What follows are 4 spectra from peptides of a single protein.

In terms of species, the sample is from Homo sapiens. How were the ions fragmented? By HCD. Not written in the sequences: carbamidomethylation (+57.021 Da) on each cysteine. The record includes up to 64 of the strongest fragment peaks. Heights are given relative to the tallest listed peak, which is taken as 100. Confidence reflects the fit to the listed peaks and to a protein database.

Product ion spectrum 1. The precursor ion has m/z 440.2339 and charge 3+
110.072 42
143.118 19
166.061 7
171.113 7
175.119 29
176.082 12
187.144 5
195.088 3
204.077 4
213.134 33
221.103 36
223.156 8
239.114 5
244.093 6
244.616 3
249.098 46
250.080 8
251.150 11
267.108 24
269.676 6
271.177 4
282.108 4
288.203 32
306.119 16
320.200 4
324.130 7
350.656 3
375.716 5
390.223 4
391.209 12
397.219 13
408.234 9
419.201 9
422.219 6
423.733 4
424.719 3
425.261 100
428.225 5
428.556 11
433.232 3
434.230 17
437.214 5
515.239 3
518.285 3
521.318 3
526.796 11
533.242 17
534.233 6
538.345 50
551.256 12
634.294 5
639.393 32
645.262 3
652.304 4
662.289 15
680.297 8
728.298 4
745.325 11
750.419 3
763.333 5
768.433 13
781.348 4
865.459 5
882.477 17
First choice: EHGLNETIHIR (confidence 99%)
Assignments:
110.072: imm(H)
143.118: internal GL-CO
171.113: internal GL
175.119: y1
195.088: internal HG
213.134: y3²⁺
223.156: internal IH-CO
239.114: a2
244.093: internal NE
249.098: b2-H2O
251.150: internal IH
267.108: b2
269.676: y4²⁺
271.177: y2-NH3
288.203: y2
306.119: b3-H2O
320.200: y5²⁺
324.130: b3
375.716: y6-H2O²⁺
397.219: y10³⁺
408.234: y3-NH3
419.201: b4-H2O
425.261: y3
433.232: y7-NH3²⁺
434.230: parent-H2O³⁺
437.214: b4
518.285: y9-NH3²⁺
521.318: y4-NH3
526.796: y9²⁺
533.242: b5-H2O
534.233: b5-NH3
538.345: y4
551.256: b5
639.393: y5
652.304: a6
662.289: b6-H2O
680.297: b6
750.419: y6-H2O
763.333: b7-H2O
768.433: y6
781.348: b7
865.459: y7-NH3
882.477: y7

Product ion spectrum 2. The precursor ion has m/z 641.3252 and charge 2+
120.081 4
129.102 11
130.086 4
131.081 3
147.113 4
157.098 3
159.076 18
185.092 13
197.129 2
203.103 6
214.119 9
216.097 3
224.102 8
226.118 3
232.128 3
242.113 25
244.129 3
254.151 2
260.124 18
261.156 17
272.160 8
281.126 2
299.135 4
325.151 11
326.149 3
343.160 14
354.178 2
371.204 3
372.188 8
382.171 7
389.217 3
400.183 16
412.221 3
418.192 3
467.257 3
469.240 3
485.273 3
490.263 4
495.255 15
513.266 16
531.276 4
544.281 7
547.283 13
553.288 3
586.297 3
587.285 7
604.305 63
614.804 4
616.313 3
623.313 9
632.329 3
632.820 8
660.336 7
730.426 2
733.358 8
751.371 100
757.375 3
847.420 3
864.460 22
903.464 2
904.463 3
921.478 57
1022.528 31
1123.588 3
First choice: TGTTGLFGGTQNK (confidence 99%)
Assignments:
120.081: imm(F)
129.102: y1-H2O
130.086: y1-NH3
131.081: a2
147.113: y1
159.076: b2
185.092: internal TT-H2O
203.103: internal TT
216.097: internal GGT
232.128: a3
242.113: b3-H2O
244.129: y2-NH3
254.151: internal TGL-H2O
260.124: b3
261.156: y2
272.160: internal TGL
343.160: b4-H2O
371.204: y3-H2O
372.188: y3-NH3
389.217: y3
400.183: b5-H2O
418.192: b5
490.263: y4
513.266: b6-H2O
531.276: b6
547.283: y5
553.288: y11-H2O²⁺
586.297: y6-H2O
587.285: y6-NH3
604.305: y6
632.820: parent-NH3²⁺
660.336: b7-H2O
733.358: y7-H2O
751.371: y7
864.460: y8
903.464: y9-H2O
904.463: y9-NH3
921.478: y9
1022.528: y10

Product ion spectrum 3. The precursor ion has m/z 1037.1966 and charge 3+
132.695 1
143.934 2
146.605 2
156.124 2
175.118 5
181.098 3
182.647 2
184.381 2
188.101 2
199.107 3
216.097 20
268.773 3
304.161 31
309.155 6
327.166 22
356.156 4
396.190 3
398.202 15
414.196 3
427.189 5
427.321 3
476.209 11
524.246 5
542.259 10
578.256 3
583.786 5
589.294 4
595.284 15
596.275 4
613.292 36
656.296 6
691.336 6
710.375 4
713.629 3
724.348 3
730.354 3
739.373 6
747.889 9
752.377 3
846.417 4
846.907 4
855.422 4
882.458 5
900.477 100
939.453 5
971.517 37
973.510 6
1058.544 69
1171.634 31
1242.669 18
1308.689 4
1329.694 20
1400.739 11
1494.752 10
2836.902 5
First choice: SQPTQAPTQSNQLINTASALSAPTLLGDER (confidence 99%)
Assignments:
175.118: y1
181.098: internal PT-H2O
188.101: a2
199.107: internal PT
216.097: b2
304.161: y2
309.155: internal QPT-H2O
327.166: internal QPT
396.190: b4-H2O
398.202: internal PTQA
414.196: b4
476.209: y4
524.246: b5-H2O
542.259: b5
589.294: y5
595.284: b6-H2O
613.292: b6
656.296: internal PTQSNQ
882.458: y8-H2O
900.477: y8
939.453: b9
971.517: y9
1058.544: y10
1171.634: y11
1242.669: y12
1329.694: y13
1400.739: y14
1494.752: b14

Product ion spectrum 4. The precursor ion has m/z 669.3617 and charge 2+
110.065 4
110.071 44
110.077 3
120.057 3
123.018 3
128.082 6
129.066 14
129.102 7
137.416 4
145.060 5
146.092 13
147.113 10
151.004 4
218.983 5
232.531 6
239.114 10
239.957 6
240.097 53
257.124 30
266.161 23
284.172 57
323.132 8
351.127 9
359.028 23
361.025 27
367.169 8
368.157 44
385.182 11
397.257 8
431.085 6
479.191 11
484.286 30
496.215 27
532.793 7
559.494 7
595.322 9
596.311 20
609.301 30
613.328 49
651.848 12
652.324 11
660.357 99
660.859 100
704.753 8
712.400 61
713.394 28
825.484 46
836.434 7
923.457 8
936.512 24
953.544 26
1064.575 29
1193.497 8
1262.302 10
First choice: QQQQLVESLHK (confidence 99%)
Assignments:
110.071: imm(H)
129.102: y1-H2O
147.113: y1
239.114: b2-H2O
240.097: b2-NH3
257.124: b2
266.161: y2-H2O
284.172: y2
367.169: b3-H2O
368.157: b3-NH3
385.182: b3
397.257: y3
484.286: y4
496.215: b4-NH3
532.793: y9-NH3²⁺
595.322: y5-H2O
596.311: b10²⁺
609.301: b5-NH3
613.328: y5
660.357: parent-H2O²⁺
660.859: parent-H2O²⁺ isotope
712.400: y6
825.484: y7
836.434: b7-H2O
923.457: b8-H2O
936.512: y8-NH3
953.544: y8
1064.575: y9-NH3

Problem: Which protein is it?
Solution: Nucleoporin p54 (NUP54, Q7Z3B4).

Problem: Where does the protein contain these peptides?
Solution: TGTTGLFGGTQNK (47-59), SQPTQAPTQSNQLINTASALSAPTLLGDER (105-134), QQQQLVESLHK (205-215), EHGLNETIHIR (492-502).

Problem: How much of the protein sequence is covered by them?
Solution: 65 of the 507 residues, or 13%.